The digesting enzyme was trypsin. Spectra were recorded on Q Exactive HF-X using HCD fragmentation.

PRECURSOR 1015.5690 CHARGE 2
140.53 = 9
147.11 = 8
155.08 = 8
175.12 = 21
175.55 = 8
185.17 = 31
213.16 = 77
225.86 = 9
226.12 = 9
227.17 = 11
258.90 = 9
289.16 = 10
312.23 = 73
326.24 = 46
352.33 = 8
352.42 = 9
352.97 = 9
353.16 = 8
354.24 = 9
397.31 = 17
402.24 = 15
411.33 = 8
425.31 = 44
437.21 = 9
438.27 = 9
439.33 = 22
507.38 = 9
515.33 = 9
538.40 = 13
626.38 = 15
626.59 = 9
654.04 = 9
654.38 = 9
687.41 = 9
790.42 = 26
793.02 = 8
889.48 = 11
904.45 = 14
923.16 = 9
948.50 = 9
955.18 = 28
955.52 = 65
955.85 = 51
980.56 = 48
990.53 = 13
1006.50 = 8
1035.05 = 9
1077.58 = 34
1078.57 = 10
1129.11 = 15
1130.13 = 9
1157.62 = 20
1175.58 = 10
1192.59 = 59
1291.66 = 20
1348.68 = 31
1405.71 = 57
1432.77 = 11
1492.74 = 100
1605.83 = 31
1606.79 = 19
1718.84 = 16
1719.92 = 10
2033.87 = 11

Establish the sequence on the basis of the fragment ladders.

Precursor m/z 1015.5690 at 2+ works out to 2029.123 Da neutral mass.

y-ion series, C-terminus onward, starting at 19.018 (water plus a proton):
y1 175.12: +156.10 = R
y2 289.16: +114.04 = N
y3 402.24: +113.08 = L/I
y4 515.33: +113.09 = L/I
y6 687.41: +172.08 = a gap, perhaps A + T
y7 790.42: +103.01 = C
y8 889.48: +99.06 = V
y9 990.53: +101.05 = T
y10 1077.58: +87.05 = S
y11 1192.59: +115.01 = D
y12 1291.66: +99.07 = V
y13 1348.68: +57.02 = G
y14 1405.71: +57.03 = G
y15 1492.74: +87.03 = S
y16 1605.83: +113.09 = L/I
Taking the last y ion from MH+ leaves 424.30 = a stretch of undetermined residues

b series, N-terminal residue first, counted from a proton (1.007):
b2 213.16: +212.15 = a gap, perhaps L/I + V
b3 312.23: +99.07 = V
b4 425.31: +113.08 = L/I
b5 538.40: +113.09 = L/I

That gives [gap 212.15]VLLSGGVDSTVC[gap 172.08]LLNR; these steps do not settle the rest. Each L may be isoleucine.

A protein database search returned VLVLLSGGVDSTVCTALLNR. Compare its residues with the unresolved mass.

The gap of 212.15 is VL, calculated 212.152.
The gap of 172.08 is TA, calculated 172.085.
Total: 2029.124 Da calculated, 2029.123 Da from the precursor.

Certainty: 99%
Peak identities: y1 +R at 175.12; y2 +N at 289.16; y3 +L at 402.24; y4 +L at 515.33; y6 +TA at 687.41; y7 +C at 790.42; y8 +V at 889.48; y9 +T at 990.53; y10 +S at 1077.58; y11 +D at 1192.59; y12 +V at 1291.66; y13 +G at 1348.68; y14 +G at 1405.71; y15 +S at 1492.74; y16 +L at 1605.83; b2 +VL at 213.16; b3 +V at 312.23; b4 +L at 425.31; b5 +L at 538.40; y11-NH3 at 1175.58; a2 at 185.17; a4 at 397.31; LL internal at 227.17; LVL internal at 326.24; LVLL internal at 439.33